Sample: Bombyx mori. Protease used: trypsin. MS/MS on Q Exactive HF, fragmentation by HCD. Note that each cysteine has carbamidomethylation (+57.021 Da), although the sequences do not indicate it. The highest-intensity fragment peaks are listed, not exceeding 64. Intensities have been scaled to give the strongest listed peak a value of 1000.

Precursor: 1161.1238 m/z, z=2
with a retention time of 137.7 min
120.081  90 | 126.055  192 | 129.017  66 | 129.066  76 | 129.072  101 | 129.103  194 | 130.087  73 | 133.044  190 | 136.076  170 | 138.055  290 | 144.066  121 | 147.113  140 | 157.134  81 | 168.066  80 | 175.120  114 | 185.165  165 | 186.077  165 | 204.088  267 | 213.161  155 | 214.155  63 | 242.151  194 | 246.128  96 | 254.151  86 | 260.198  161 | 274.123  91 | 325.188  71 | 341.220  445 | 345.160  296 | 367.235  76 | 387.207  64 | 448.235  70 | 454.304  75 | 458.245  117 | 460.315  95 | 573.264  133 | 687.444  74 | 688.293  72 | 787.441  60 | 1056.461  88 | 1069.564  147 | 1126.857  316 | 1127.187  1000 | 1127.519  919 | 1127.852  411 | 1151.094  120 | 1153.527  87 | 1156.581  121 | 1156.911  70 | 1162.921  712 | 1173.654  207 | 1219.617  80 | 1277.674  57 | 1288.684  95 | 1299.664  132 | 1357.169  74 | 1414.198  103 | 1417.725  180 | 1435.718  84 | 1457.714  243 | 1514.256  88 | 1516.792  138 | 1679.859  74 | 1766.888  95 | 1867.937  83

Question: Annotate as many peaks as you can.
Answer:
147.113 → y1
260.198 → y2
460.315 → y4
687.444 → y6
1173.654 → y11
1288.684 → y12
1417.725 → y13
1516.792 → y14
1679.859 → y15
1766.888 → y16
1867.937 → y17
213.161 → b2
341.220 → b3
454.304 → b4
129.103 → y1-H2O
130.087 → y1-NH3
787.441 → b7-H2O
185.165 → a2
136.076 → Imm-Y

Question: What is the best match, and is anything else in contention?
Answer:
  VLQLTSYVEDGGEKDNITVLK | confident

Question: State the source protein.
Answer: Vinculin (A0A8R2M8N6), residues 246 to 266.